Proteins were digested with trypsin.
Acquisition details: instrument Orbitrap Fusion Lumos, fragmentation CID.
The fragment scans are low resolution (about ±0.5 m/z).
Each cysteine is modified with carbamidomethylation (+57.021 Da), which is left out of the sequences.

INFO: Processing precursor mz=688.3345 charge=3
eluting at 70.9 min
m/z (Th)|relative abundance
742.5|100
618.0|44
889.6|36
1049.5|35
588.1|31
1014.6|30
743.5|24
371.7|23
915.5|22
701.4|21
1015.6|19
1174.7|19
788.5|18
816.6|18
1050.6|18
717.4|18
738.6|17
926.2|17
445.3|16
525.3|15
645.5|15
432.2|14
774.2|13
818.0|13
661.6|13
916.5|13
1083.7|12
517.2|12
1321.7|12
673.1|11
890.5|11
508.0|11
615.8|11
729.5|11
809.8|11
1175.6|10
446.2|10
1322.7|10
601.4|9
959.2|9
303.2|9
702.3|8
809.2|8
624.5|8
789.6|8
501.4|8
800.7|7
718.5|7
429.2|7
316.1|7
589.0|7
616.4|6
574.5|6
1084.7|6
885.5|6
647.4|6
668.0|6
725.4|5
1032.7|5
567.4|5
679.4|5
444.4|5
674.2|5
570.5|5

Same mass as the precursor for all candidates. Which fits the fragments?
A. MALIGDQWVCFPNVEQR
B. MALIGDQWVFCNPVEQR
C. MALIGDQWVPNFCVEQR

Choice A, MALIGDQWVCFPNVEQR. Matching the b and y ions to the spectrum gives 21 for A, 17 for B and 14 for C.

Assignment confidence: secure, 99%
Matched peaks:
- 303.2: y2
- 316.1: b3
- 429.2: b4
- 432.2: y3
- 445.3: y7++
- 508.0: b9++
- 525.3: y8++
- 588.1: b10++
- 601.4: b6
- 645.5: y5
- 661.6: b11++
- 668.0: y10++
- 725.4: y6-NH3
- 729.5: b7
- 742.5: y6
- 743.5: y6 iso1
- 816.6: b14++
- 818.0: y13++
- 889.6: y7
- 890.5: y7 iso1
- 915.5: b8
- 916.5: b8 iso1
- 1014.6: b9
- 1015.6: b9 iso1
- 1049.5: y8
- 1050.6: y8 iso1
- 1174.7: b10
- 1175.6: b10 iso1
- 1321.7: b11
- 1322.7: b11 iso1